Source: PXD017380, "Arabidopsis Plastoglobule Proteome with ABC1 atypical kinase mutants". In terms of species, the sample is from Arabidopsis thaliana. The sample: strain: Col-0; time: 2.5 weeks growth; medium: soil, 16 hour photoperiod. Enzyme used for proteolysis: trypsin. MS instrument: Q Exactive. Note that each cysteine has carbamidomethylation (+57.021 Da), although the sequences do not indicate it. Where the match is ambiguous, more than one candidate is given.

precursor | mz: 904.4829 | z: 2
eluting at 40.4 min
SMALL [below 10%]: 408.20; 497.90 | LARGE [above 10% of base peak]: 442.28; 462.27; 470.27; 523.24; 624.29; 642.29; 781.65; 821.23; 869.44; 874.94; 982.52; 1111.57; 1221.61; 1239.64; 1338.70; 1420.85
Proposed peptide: LGVAEVQELP[Oxidation]FFDTVK, speculative, 35%
Measured neutral mass: 1806.951 Da
What each peak is:
869.44  y7
982.52  y8
1111.57  y9
1239.64  y10
1338.70  y11
470.27  b5
1221.61  y10-H2O
408.20  int P[Oxidation]FF